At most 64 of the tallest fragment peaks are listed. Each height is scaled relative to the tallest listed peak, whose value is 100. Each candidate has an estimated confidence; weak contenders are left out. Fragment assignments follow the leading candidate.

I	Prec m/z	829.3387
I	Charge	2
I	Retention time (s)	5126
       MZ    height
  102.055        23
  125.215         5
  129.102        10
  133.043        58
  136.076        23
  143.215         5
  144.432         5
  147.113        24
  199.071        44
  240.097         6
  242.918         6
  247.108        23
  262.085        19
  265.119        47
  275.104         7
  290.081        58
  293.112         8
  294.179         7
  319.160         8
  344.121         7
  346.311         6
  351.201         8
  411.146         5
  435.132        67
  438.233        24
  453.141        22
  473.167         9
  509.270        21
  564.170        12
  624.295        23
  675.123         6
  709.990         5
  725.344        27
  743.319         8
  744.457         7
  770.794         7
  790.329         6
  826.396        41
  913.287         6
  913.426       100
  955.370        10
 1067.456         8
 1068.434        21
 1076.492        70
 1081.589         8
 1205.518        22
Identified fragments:
147.113: y1
294.179: y2
351.201: y3
438.233: y4
509.270: y5
624.295: y6
725.344: y7
826.396: y8
913.426: y9
1076.492: y10
1205.518: y11
293.112: b2
453.141: b3
129.102: y1-18
275.104: b2-18
435.132: b3-18
564.170: b4-18
102.055: a1
265.119: a2
262.085: internal C(cam)E-28
290.081: internal C(cam)E
133.043: immonium C(cam)
136.076: immonium Y
Candidate peptides:
1. EYC(cam)EYSTTDASGFK (99%)
Chemical formula: C71H100N16O28S
Calculated mass: 1656.6614 Da
Share of listed intensity explained: 77%
Bond coverage: 12 of 13

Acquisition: Taxon: Homo sapiens. Sample conditions: material: colorectal tissue, microdissected cells (FFPE); clinical group: cancer. These are HCD spectra.